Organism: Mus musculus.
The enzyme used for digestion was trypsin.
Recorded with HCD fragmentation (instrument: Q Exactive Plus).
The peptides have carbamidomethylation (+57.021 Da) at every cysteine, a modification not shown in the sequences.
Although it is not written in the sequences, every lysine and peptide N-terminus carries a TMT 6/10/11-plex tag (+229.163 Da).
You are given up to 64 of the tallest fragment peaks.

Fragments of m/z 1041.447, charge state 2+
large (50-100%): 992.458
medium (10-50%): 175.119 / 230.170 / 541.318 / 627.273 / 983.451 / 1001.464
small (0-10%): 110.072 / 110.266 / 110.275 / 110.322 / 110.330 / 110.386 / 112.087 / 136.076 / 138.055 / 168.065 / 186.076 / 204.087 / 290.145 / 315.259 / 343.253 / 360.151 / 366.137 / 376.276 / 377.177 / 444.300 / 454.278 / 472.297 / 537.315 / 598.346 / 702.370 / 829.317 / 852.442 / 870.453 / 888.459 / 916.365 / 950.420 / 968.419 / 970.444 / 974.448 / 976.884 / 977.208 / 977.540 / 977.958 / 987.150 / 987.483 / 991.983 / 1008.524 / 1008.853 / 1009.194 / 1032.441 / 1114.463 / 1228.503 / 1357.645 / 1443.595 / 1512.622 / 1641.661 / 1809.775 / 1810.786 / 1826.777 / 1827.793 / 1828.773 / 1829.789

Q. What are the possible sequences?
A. LES(ph)GGTNPTSSDSYSDR, almost certain, 99%

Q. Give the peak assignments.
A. 112.087: R-NH3 immonium | 136.076: Y immonium | 175.119: y1 | 230.170: intact tag | 290.145: y2 | 315.259: a1 | 343.253: b1 | 360.151: y3-NH3 | 377.177: y3 | 444.300: a2 | 472.297: b2 | 541.318: b3-H3PO4 | 598.346: b4-H3PO4 | 627.273: y5 | 870.453: b7-H3PO4 | 916.365: y8 | 950.420: b7-H2O | 968.419: b7 | 992.458: precursor-H3PO4(2+) | 1032.441: precursor-H2O(2+) | 1114.463: y10 | 1228.503: y11 | 1357.645: b12-H3PO4 | 1443.595: y14 | 1512.622: y15-H3PO4 | 1641.661: y16-H3PO4

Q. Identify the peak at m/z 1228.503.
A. Ion: y11. m/z: 1228.503. Corresponds to the last 11 residues (NPTSSDSYSDR), charge 1+.

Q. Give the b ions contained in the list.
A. b1, b2 and b7.